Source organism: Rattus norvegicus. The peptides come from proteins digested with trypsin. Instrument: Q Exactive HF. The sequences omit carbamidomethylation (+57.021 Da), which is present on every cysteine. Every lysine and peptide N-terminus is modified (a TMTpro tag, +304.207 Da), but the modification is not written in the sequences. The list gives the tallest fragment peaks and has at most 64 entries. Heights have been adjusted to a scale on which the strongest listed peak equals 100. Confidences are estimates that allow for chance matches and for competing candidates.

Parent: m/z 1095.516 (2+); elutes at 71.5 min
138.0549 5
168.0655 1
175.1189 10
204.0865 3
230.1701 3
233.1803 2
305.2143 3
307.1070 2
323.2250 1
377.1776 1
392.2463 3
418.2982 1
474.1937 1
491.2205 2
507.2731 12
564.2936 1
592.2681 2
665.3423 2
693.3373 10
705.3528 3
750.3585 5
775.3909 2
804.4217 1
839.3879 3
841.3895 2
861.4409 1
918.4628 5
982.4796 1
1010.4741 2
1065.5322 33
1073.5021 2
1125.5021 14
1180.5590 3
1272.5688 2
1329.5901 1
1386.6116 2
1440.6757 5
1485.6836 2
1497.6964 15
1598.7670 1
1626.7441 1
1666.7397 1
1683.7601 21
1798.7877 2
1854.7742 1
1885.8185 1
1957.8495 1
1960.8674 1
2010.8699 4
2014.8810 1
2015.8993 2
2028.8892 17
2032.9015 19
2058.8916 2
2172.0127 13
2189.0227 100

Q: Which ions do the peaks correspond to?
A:
y1: 175.1189
y3: 377.1776
y4: 491.2205
y5: 592.2681
y6: 705.3528
y7: 804.4217
y8: 861.4409
y9: 918.4628
y10: 1065.5322
y11: 1180.5590
y13: 1440.6757
y14: 1497.6964
y15: 1626.7441
y16: 1683.7601
y17: 1798.7877
b1: 392.2463
b2: 507.2731
b3: 564.2936
b4: 693.3373
b5: 750.3585
b7: 1010.4741
b8: 1125.5021
b9: 1272.5688
b10: 1329.5901
b11: 1386.6116
b12: 1485.6836
b13: 1598.7670
b17: 2015.8993
y4-NH3: 474.1937
y16-NH3: 1666.7397
a4: 665.3423
a7: 982.4796
whole tag: 305.2143

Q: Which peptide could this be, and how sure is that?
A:
- SDGEGPYDFGGVLTNSN(deam)R (prob. 95%)

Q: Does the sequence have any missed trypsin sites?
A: There are none.

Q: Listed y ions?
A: y1, y3, y4, y5, y6, y7, y8, y9, y10, y11, y13, y14, y15, y16 and y17.

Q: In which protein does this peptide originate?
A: Protein SCAI (Scai, A0A8I6GB80), residues 379 to 396.